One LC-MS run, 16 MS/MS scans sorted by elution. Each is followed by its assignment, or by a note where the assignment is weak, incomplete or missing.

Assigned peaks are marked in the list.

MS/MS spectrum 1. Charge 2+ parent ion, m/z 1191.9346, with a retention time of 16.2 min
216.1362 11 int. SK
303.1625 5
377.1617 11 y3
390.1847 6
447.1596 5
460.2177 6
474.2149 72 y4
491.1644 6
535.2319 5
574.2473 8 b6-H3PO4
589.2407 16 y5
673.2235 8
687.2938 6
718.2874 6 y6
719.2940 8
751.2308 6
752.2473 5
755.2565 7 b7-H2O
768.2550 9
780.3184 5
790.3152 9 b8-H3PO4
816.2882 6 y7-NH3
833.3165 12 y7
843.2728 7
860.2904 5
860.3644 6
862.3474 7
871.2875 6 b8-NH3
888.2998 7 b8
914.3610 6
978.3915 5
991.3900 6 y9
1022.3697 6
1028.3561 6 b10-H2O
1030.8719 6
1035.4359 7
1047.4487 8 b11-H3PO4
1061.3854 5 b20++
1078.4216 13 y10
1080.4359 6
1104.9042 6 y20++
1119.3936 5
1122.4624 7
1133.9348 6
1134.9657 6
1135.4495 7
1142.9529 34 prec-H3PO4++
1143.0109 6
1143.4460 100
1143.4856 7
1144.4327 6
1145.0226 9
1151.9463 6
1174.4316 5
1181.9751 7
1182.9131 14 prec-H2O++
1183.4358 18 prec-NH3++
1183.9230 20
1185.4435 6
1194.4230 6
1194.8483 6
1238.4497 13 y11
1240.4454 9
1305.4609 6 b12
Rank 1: SSSKS[Phospho]DTDTGVC[Carbamidomethyl]SGTDEDPDDK
Reliability: 50%
Lower-ranked matches: SSS[Phospho]KSDTDTGVC[Carbamidomethyl]SGTDEDPDDK - 20%; S[Phospho]SSKSDTDTGVC[Carbamidomethyl]SGTDEDPDDK - 10%; SS[Phospho]SKSDTDTGVC[Carbamidomethyl]SGTDEDPDDK - 10%
The fragments leave the site open.

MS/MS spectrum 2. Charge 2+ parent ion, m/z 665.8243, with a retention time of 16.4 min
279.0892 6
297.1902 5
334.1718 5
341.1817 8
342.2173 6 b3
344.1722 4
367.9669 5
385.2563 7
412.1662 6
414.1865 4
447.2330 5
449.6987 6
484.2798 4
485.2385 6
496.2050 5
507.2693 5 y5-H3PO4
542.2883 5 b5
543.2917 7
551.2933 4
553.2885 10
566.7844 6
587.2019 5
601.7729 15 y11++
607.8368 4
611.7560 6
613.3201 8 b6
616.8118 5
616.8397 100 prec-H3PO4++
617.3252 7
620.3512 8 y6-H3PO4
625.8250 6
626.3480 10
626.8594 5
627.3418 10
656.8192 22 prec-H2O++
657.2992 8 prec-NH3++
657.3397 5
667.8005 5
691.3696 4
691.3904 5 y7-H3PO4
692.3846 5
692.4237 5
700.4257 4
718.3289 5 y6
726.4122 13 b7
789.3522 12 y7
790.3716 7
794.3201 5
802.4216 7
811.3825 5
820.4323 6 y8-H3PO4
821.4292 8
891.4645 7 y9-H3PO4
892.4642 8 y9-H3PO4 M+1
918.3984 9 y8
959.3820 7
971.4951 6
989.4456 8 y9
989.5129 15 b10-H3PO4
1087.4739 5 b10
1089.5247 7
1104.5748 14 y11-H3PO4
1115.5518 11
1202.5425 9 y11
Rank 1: KNVAEALGHS[Phospho]PK
Reliability: 99%
Precursor mass error: -7.6 ppm; Explained intensity: 54%; Cleavage: one end was not made by the enzyme; Order not fixed by the main ion series: N2-V3, G8-S10, P11-K12

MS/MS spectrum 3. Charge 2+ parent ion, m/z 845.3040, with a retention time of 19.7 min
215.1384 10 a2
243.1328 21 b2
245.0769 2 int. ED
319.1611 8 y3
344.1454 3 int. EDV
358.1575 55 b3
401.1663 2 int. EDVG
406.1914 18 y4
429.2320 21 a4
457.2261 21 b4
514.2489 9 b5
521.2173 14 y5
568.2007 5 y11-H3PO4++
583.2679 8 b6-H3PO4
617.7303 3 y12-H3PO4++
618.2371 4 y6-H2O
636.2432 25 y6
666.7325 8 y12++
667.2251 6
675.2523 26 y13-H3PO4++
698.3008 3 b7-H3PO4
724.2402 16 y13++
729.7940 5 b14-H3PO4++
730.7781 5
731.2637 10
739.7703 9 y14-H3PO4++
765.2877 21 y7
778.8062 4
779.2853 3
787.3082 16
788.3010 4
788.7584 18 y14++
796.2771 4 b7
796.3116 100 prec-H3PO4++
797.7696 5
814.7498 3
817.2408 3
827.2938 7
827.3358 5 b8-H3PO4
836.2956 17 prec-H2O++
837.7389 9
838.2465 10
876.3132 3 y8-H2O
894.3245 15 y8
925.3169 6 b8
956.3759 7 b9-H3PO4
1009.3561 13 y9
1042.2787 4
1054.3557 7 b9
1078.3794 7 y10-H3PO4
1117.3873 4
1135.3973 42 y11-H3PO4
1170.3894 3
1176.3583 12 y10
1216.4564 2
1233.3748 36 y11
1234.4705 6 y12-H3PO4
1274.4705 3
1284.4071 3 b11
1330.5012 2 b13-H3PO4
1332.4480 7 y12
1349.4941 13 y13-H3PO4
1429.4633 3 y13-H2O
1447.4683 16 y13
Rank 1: IEDVGS[Phospho]DEEDDSGKD
Reliability: 99%
Precursor mass error: -0.2 ppm; Explained intensity: 87%; Cleavage: one end was not made by the enzyme; Order not fixed by the main ion series: G13-D15

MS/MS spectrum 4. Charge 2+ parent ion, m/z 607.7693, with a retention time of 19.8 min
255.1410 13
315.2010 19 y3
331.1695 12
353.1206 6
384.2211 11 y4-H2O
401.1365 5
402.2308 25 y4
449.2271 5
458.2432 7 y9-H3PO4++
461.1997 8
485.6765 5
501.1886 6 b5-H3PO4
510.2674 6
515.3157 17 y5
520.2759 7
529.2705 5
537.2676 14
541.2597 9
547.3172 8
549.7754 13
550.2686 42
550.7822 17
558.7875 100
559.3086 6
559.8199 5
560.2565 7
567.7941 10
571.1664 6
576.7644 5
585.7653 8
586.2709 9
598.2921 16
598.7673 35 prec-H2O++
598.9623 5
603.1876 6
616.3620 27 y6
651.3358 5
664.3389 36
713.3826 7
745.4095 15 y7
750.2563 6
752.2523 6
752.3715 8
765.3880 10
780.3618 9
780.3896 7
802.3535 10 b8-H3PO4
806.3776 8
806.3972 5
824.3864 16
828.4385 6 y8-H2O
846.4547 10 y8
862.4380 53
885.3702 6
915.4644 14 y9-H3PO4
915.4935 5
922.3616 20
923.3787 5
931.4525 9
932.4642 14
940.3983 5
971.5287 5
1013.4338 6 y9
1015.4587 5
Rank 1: SNS[Phospho]TETLSPAK
Reliability: 75%
Lower-ranked matches: S[Phospho]NSTETLSPAK - 10%; SNST[Phospho]ETLSPAK - 10%
The fragments leave the site open.

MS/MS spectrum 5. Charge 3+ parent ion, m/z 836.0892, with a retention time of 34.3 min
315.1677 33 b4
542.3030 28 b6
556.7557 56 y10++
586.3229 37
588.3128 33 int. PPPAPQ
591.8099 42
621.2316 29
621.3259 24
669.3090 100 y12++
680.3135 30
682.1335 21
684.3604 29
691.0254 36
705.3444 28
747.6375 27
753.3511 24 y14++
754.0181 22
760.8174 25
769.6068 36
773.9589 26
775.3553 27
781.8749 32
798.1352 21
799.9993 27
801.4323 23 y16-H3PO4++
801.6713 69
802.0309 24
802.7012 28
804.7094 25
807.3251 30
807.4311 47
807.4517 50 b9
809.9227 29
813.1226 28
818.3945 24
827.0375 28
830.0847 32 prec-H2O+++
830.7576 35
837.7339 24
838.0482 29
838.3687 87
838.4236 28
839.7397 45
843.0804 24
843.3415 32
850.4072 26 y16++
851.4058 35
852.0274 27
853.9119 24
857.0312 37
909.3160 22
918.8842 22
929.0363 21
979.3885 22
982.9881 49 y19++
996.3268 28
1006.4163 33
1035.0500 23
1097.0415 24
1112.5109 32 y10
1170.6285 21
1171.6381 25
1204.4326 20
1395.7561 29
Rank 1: AATAARPPAPPPAPQPPSPTPS[Phospho]PPR
Reliability: 15%
Lower-ranked matches: AATAARPPAPPPAPQPPSPT[Phospho]PSPPR - 5%; AATAARPPAPPPAPQPPS[Phospho]PTPSPPR - 5%; other - 75%
The fragments leave the site open.

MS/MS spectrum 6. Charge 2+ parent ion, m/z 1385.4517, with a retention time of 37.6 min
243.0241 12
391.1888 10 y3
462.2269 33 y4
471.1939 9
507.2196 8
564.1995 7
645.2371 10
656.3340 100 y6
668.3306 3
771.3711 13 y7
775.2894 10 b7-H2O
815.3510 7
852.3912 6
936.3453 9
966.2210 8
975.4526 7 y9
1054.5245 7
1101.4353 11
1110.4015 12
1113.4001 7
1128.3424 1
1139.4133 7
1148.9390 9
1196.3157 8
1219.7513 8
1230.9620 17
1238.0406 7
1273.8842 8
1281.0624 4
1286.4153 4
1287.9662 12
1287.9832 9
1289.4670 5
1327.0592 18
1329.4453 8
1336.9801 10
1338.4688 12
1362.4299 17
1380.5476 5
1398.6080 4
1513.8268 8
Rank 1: NYAGEEEEEGS[Phospho]GS[Phospho]S[Phospho]EGFDPPATDR
Reliability: 40%
Lower-ranked matches: NY[Phospho]AGEEEEEGS[Phospho]GSS[Phospho]EGFDPPATDR - 5%; NY[Phospho]AGEEEEEGSGS[Phospho]S[Phospho]EGFDPPATDR - 5%; other - 50%
The fragments leave the site open.

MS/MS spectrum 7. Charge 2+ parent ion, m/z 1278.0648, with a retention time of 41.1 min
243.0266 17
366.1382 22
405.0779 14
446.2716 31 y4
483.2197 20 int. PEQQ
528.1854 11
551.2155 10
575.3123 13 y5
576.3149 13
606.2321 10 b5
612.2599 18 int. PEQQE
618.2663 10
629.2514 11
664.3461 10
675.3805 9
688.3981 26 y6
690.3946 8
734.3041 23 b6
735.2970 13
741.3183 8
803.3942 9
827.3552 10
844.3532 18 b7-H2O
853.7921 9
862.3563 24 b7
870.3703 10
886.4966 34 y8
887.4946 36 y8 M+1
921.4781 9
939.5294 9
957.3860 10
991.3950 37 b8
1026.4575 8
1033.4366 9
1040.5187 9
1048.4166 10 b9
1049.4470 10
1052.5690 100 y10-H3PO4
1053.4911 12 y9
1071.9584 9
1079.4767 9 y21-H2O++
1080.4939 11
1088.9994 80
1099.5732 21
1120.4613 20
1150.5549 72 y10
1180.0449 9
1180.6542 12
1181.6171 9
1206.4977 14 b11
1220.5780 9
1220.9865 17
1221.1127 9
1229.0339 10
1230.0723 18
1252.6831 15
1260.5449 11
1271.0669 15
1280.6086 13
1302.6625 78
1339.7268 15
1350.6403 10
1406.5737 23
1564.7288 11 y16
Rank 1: YSEPEQQEGASAGAPS[Phospho]PTLELASR
Reliability: 98%
Precursor mass error: -2.9 ppm; Explained intensity: 44%; Cleavage: one end was not made by the enzyme; Order not fixed by the main ion series: Y1-E5, A10-S11, A12-A14, P17-T18, L21-R24

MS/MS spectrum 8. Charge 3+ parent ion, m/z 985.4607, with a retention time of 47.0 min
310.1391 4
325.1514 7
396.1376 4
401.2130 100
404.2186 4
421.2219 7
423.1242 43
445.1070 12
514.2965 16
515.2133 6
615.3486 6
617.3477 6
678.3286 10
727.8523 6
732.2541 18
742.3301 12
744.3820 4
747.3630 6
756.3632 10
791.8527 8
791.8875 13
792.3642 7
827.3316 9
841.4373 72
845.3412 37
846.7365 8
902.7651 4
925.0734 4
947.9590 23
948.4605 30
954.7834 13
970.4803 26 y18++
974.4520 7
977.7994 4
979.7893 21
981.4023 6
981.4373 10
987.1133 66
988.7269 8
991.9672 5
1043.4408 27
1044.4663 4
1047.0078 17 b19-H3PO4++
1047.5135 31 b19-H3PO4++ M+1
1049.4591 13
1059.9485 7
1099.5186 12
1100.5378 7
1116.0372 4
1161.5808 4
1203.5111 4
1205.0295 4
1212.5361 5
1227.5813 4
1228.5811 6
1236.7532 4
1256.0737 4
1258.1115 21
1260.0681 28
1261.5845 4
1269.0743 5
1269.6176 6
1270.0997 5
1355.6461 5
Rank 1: FM[Oxidation]QDPS[Phospho]LVGHTGLDNPEQKSSQRTGK at M+1
Reliability: 25%
Lower-ranked matches: FM[Oxidation]QDPSLVGHTGLDNPEQKS[Phospho]SQRTGK at M+1 - 10%; FM[Oxidation]QDPSLVGHTGLDNPEQKSS[Phospho]QRTGK at M+1 - 5%; other - 60%
The fragments leave the site open.

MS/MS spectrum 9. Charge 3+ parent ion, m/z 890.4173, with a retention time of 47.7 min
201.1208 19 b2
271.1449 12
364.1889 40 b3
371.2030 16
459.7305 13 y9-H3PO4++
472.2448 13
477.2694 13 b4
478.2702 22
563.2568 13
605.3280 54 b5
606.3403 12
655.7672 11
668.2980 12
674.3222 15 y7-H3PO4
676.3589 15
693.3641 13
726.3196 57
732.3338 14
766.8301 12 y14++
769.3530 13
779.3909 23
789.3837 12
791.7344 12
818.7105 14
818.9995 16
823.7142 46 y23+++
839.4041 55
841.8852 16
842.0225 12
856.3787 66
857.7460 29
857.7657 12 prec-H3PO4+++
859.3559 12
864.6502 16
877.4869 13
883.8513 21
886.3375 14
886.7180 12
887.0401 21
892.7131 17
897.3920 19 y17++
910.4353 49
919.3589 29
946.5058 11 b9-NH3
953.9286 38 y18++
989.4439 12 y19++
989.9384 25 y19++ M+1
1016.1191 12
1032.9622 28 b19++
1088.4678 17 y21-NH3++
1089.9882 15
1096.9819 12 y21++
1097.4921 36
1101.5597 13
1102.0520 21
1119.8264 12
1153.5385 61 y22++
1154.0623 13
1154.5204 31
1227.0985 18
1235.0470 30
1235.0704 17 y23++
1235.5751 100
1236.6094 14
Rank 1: TVYLQSALSSSTSAEKFPS[Phospho]PHPSPA
Reliability: 40%
Lower-ranked matches: TVYLQSALSSSTSAEKFPSPHPS[Phospho]PA - 10%; TVYLQSALSSSTS[Phospho]AEKFPSPHPSPA - 10%; TVYLQSALS[Phospho]SSTSAEKFPSPHPSPA - 5%; other - 35%
The fragments leave the site open.

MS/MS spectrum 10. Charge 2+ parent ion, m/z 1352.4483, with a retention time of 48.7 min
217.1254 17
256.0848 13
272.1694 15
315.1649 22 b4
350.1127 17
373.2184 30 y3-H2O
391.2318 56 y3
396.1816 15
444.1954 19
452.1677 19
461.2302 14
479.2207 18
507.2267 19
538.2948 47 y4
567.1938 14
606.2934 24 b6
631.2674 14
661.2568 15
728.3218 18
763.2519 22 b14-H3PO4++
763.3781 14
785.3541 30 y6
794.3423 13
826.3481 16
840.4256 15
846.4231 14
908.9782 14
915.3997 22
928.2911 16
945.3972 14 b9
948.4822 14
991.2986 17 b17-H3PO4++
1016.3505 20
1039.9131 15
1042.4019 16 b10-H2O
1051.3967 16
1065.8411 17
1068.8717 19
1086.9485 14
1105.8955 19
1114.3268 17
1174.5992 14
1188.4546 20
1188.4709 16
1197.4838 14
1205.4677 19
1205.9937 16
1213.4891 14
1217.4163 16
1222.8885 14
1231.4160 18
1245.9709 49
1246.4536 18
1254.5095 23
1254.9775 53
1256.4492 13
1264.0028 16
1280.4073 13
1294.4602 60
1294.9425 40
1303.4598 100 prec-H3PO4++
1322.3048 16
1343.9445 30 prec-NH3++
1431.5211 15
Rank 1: AVSGYQSHDDS[Phospho]S[Phospho]DNS[Phospho]EC[Carbamidomethyl]SFPFK
Reliability: 50%
Lower-ranked matches: AVSGYQSHDDS[Phospho]S[Phospho]DNSEC[Carbamidomethyl]S[Phospho]FPFK - 5%; other - 45%
The fragments leave the site open.

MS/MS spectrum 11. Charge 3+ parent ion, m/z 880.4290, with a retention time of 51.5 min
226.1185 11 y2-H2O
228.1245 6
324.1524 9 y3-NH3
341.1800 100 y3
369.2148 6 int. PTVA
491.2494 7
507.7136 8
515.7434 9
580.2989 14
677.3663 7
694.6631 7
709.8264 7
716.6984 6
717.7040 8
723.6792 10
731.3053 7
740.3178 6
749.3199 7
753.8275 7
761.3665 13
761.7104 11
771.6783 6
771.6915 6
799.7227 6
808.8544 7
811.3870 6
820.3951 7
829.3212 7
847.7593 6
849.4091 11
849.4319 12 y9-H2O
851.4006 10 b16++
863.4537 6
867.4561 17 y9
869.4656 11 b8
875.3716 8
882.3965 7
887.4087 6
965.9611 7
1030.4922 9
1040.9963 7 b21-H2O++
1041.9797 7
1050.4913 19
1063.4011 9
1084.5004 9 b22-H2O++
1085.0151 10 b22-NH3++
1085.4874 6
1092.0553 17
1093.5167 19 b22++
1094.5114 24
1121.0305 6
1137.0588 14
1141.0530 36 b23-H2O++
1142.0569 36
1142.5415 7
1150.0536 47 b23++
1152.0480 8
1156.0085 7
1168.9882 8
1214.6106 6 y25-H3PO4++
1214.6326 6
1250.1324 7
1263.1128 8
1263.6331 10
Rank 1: LSAAPC[Carbamidomethyl]IRPSSS[Phospho]PPTVAPASASLPQP
Reliability: 45%
Lower-ranked matches: LSAAPC[Carbamidomethyl]IRPSS[Phospho]SPPTVAPASASLPQP - 5%; LSAAPC[Carbamidomethyl]IRPSSSPPT[Phospho]VAPASASLPQP - 5%; other - 45%
The fragments leave the site open.

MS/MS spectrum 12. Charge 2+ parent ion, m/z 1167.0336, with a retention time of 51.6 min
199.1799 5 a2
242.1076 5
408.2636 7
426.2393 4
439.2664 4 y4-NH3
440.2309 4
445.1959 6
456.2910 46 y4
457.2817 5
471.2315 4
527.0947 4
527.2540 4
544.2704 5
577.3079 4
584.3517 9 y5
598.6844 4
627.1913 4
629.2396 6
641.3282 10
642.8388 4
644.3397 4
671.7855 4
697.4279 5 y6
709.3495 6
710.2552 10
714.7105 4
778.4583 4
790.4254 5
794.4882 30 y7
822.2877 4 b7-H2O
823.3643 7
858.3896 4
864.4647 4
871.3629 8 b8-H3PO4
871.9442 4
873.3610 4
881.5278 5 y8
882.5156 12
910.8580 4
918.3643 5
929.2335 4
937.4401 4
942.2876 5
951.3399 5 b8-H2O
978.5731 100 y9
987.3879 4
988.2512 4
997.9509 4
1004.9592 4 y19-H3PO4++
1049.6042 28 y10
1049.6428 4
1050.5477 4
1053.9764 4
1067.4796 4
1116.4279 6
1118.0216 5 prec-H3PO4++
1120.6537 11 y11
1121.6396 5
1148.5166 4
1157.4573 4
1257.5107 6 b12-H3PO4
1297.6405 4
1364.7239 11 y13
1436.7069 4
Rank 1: LLEDS[Phospho]DSEDEAAPSPLQPALR
Reliability: 60%
Lower-ranked matches: LLEDSDS[Phospho]EDEAAPSPLQPALR - 40%
The fragments leave the site open.

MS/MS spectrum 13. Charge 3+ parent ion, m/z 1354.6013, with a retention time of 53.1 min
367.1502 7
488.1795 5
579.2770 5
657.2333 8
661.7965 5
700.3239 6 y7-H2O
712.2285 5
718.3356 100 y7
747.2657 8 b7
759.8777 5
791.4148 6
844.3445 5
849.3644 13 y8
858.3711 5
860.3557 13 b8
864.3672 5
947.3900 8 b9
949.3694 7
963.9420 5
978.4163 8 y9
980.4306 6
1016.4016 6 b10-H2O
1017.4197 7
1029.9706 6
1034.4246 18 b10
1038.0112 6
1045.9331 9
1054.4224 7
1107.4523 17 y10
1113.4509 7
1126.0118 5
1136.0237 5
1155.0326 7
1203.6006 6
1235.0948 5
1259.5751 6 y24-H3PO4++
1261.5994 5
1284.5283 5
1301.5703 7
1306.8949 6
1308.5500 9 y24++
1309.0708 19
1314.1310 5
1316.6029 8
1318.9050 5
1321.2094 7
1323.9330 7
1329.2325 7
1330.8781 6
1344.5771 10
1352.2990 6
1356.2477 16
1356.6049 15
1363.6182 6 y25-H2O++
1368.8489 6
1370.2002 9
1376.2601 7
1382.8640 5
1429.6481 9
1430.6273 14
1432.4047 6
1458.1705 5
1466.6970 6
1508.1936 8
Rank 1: NQMGDSNISSP[Oxidation]GLQPSTQLSNLGS[Phospho]TETLEEMPSGSQDK at M+1
Reliability: 40%
Lower-ranked matches: NQMGDSNISSPGLQP[Oxidation]STQLSNLGS[Phospho]TETLEEMPSGSQDK at M+1 - 20%; other - 40%
The fragments leave the site open.

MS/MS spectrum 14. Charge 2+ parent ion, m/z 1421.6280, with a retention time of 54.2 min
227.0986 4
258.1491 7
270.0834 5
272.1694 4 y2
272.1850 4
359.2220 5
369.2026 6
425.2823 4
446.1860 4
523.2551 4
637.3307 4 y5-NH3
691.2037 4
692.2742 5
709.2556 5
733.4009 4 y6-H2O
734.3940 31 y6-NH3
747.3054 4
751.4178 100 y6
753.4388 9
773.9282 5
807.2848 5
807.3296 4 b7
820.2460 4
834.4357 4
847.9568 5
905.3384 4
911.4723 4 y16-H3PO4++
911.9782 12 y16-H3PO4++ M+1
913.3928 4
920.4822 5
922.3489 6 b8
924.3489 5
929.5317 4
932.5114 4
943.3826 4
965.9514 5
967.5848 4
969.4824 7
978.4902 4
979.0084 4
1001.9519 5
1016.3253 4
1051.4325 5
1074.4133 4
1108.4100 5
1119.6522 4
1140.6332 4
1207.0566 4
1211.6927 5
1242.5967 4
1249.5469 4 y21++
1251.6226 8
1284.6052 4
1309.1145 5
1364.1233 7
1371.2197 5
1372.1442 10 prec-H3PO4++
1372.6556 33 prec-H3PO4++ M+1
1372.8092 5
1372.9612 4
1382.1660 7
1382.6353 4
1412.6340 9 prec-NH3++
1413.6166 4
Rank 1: EDVSNFDDEFTSEAPILT[Phospho]PPREPR at M+1
Reliability: 55%
Lower-ranked matches: other - 45%

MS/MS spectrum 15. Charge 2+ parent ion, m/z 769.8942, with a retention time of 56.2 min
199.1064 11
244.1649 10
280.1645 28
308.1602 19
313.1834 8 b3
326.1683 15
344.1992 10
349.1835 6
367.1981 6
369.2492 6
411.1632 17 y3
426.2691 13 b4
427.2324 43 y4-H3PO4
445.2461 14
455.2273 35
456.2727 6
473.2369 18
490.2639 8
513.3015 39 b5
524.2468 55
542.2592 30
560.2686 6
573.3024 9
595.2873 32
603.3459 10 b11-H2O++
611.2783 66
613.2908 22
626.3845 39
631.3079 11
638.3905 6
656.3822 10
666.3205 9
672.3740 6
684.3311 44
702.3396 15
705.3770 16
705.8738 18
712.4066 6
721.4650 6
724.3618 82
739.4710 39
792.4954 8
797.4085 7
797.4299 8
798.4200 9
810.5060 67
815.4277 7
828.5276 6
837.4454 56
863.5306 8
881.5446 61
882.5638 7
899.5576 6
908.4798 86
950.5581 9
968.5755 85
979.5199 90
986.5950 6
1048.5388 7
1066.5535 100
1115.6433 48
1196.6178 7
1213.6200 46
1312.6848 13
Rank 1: KPSLSEKKNNPS[Phospho]K at M+2
Reliability: 25%
Lower-ranked matches: KPSLS[Phospho]EKKNNPSK at M+2 - 10%; other - 65%
The fragments leave the site open.

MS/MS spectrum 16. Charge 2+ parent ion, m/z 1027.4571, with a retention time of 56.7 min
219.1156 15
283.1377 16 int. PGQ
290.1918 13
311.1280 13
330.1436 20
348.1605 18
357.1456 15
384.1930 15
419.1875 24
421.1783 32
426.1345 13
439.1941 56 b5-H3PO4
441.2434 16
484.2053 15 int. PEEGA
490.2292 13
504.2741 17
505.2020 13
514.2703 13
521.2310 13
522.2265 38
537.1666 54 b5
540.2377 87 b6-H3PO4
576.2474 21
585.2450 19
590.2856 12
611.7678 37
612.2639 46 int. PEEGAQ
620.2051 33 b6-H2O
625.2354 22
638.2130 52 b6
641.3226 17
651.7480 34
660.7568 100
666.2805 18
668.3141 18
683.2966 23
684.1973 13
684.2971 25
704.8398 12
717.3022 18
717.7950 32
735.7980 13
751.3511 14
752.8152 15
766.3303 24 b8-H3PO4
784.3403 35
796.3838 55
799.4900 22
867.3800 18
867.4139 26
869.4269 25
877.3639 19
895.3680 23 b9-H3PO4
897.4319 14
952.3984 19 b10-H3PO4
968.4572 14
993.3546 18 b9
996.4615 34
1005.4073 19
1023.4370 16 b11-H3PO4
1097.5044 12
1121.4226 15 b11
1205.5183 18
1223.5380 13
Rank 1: S[Phospho]SPGQTPEEGAQALAEFAAL
Reliability: 75%
Lower-ranked matches: SS[Phospho]PGQTPEEGAQALAEFAAL - 15%
The fragments leave the site open.

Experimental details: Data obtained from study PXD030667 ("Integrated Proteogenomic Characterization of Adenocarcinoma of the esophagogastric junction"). Sample: Homo sapiens. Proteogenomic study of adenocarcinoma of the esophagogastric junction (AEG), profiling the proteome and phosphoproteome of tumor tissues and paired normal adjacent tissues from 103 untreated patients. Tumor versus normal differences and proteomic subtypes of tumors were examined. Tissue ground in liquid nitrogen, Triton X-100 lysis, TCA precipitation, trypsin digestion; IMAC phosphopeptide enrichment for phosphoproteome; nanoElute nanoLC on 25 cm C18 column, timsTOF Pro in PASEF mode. Proteins were proteolysed with trypsin.